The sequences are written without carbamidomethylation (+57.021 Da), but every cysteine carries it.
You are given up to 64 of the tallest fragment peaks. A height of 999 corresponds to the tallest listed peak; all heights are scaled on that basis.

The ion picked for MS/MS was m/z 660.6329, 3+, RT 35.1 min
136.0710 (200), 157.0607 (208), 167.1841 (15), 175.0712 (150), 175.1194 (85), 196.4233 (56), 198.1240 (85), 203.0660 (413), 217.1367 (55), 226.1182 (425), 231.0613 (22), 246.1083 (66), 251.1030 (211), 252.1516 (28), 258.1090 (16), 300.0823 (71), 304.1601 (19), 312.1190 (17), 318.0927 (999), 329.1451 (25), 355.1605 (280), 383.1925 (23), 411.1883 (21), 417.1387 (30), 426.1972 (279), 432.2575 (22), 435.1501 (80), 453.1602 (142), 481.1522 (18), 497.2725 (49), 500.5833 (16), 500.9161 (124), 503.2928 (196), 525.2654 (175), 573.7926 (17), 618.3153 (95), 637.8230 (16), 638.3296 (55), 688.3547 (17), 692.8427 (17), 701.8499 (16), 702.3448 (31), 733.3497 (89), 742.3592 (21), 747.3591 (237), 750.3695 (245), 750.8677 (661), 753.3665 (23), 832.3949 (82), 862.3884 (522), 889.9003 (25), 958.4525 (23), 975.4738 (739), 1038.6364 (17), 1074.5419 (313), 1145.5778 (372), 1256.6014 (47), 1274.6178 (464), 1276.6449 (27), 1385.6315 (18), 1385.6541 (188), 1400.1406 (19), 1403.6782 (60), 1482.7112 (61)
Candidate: SDDYPQEAVLDEDAKER
Certainty: very strong
Molecular formula: C82H126N22O35
Monoisotopic mass: 1978.8756 Da
Protein: Importin N-terminal domain-containing protein (SMACR_05388, A0A8S8ZIZ8)
Species: Sordaria macrospora
Precursor neutral mass: 1978.877 Da
Residues whose order the peaks leave open: S1-D2
Labelled peaks: 175.0712 (a(2)) | 175.1194 (y(1)) | 198.1240 (int PQ-CO) | 203.0660 (b(2)) | 226.1182 (int PQ) | 231.0613 (int DD) | 252.1516 (y(4)++) | 258.1090 (int QE) | 300.0823 (b(3)-H2O) | 304.1601 (y(2)) | 318.0927 (b(3)) | 329.1451 (int QEA) | 355.1605 (int PQE) | 426.1972 (int PQEA) | 432.2575 (y(3)) | 453.1602 (a(4)) | 481.1522 (b(4)) | 503.2928 (y(4)) | 525.2654 (int PQEAV) | 618.3153 (y(5)) | 637.8230 (y(11)++) | 692.8427 (y(12)-H2O++) | 701.8499 (y(12)++) | 747.3591 (y(6)) | 750.3695 (y(13)++) | 862.3884 (y(7)) | 958.4525 (y(8)-NH3) | 975.4738 (y(8)) | 1074.5419 (y(9)) | 1145.5778 (y(10)) | 1256.6014 (y(11)-H2O) | 1274.6178 (y(11)) | 1385.6541 (y(12)-NH3) | 1482.7112 (y(13)-NH3)

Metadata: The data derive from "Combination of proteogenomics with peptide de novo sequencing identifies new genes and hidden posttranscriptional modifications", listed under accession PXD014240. Organism(s): Sordaria macrospora. Sample conditions: strain: R19027 (wild type); genotype: wild type; genome: PRJNA391581; material: mycelium; time: 7 days; medium: BMM liquid medium; method: trypsin digestion, pH 8. Proteins were digested with trypsin.